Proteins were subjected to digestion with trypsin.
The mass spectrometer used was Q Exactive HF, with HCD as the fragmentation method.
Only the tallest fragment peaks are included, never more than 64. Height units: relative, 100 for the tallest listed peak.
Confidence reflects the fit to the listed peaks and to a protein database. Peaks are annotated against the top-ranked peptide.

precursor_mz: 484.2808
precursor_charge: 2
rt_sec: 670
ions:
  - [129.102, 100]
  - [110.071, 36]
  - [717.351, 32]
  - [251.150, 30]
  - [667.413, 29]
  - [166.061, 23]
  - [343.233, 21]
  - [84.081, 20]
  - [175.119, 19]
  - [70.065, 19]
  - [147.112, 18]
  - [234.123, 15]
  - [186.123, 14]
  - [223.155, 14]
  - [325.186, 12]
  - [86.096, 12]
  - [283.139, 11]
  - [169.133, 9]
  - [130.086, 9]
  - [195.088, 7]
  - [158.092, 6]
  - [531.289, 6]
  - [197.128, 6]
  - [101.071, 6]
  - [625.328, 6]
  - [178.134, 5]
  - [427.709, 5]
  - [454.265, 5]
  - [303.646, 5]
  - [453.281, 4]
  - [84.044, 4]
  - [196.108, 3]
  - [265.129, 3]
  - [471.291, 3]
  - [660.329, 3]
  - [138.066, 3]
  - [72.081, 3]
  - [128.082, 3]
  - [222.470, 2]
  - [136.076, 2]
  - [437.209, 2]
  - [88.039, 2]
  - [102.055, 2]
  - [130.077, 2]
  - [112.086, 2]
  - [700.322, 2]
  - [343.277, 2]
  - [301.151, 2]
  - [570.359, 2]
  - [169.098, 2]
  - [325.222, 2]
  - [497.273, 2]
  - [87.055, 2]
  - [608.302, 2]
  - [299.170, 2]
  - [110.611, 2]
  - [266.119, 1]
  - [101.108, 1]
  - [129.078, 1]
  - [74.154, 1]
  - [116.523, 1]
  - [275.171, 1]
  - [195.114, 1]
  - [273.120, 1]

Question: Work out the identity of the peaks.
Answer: 147.112 y1+ +K, 343.233 y3+ +PV, 471.291 y4+ +Q, 570.359 y5+ +V, 667.413 y6+ +P, 301.151 b3+ +DGK, 497.273 b5+ +PV, 625.328 b6+ +Q, 129.102 y1-H2O+, 130.086 y1-NH3+, 325.222 y3-H2O+, 453.281 y4-H2O+, 454.265 y4-NH3+, 283.139 b3-H2O+, 608.302 b6-NH3+, 88.039 a1+, 325.186 int(PVQ), 70.065 Imm-P, 72.081 Imm-V, 84.044 Imm-Q-NH3, 84.081 Imm-K-NH3, 101.071 Imm-Q, 101.108 Imm-K

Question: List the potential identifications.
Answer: DGKPVQPVK 0.99

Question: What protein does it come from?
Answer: Zinc finger matrin-type protein 2 (ZMAT2, Q96NC0, Homo sapiens), residues 37 to 45.